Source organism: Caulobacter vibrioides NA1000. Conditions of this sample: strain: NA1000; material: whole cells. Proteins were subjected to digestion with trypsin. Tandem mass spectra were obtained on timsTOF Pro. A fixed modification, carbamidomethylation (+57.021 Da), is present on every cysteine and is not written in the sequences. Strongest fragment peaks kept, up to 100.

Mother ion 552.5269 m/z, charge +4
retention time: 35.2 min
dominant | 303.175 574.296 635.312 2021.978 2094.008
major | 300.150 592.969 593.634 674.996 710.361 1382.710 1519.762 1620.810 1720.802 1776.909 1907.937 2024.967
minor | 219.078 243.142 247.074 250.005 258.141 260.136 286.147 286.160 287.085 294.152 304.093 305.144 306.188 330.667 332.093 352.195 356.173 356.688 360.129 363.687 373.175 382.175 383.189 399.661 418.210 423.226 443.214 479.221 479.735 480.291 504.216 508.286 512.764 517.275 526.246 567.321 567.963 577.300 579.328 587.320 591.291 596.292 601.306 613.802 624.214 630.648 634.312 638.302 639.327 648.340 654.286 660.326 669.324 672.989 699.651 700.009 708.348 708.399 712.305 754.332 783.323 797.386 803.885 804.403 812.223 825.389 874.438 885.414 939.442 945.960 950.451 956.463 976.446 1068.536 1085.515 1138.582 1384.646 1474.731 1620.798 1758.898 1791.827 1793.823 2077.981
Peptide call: LADMGVTHLALEASSHGVDQR
Assignment confidence: confident, 99%
Modified residues: none
Calculated mass: 2206.0801 Da
Precursor error: -0.7 ppm
Matched intensity: 53%
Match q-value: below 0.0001
Source protein: UDP-N-acetylmuramoyl-L-alanyl-D-glutamate--2,6-diaminopimelate ligase (murE, Q9A595)
Position in protein: 166-186
Species: Caulobacter vibrioides
Neutral mass: 2206.078 Da
Residues whose order the peaks leave open: G5-V6, A10-L11, Q20-R21
Peak assignments: {"219.08": "DM-CO internal", "247.07": "DM internal", "286.15": "y2-NH3", "300.15": "b3", "303.18": "y2", "356.17": "y6++", "418.21": "y3", "443.21": "y8++", "517.28": "y4", "574.30": "y5", "591.29": "y11-NH3++", "592.97": "y17+++", "635.31": "y12++", "675.00": "y19+++", "825.39": "b8", "885.41": "y8", "939.44": "y9-NH3", "945.96": "y18-NH3++", "956.46": "y9", "1085.52": "y10", "1382.71": "y13", "1519.76": "y14", "1620.81": "y15", "1758.90": "y17-H2O", "1776.91": "y17", "1907.94": "y18", "2094.01": "y20"}